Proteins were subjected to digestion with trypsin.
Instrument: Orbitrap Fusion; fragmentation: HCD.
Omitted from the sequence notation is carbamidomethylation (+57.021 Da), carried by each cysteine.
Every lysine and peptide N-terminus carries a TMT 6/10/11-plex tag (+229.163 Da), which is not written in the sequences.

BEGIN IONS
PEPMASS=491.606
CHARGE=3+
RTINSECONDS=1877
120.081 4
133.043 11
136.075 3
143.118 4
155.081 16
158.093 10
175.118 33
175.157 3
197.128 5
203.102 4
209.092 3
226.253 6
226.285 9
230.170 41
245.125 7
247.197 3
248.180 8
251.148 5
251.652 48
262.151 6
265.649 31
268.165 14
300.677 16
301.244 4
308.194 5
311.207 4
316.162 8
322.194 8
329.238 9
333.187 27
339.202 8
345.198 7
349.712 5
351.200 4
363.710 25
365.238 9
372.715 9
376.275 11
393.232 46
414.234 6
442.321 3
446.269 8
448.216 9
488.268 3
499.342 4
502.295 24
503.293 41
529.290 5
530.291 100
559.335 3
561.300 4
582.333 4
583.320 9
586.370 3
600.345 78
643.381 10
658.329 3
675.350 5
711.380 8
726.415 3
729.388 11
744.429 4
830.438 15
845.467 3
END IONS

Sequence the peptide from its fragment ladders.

Precursor neutral mass is 1471.796 Da (m/z 491.606, charge state 3+).

The y series goes from the C-terminus, and its starting value is water plus a proton (19.018):
y1 175.118: +156.100 = R
y2 262.151: +87.033 = S
y3 333.187: +71.036 = A
y4 446.269: +113.082 = L/I
y5 503.293: +57.024 = G
y6 600.345: +97.052 = P
y7 729.388: +129.043 = E
y8 830.438: +101.050 = T
How far from the last y ion to MH+? 642.37 = residues not identified by this step

b series | from N-terminus | start H+ (1.007):
b1 393.232: +392.225 = Y with the terminal +229.16
b2 530.291: +137.059 = H
b3 643.381: +113.090 = L/I
b4 744.429: +101.048 = T

Calculated mass 1471.799 Da; matched peptide YHLTEPGLASR. Telling L from I takes more than these masses.

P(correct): 99%
Fragment assignments: 530.29 b2; 600.35 y6; 393.23 b1; 230.17 tag ion; 503.29 y5; 175.12 y1; 265.65 b2^2; 333.19 y3; 363.71 b4-18^2; 502.30 a2; 155.08 int. PG; 300.68 y6^2; 830.44 y8; 268.17 int. PGL; 729.39 y7; 643.38 b3; 158.09 y1-17; 365.24 a1; 372.72 b4^2; 583.32 y6-17; 446.27 y4; 711.38 y7-18; 322.19 b3^2; 316.16 y3-17; 339.20 int. PGLA; 245.13 y2-17; 262.15 y2; 251.15 int. HL; 744.43 b4; 582.33 y6-18; 726.42 b4-18; 136.08 immonium Y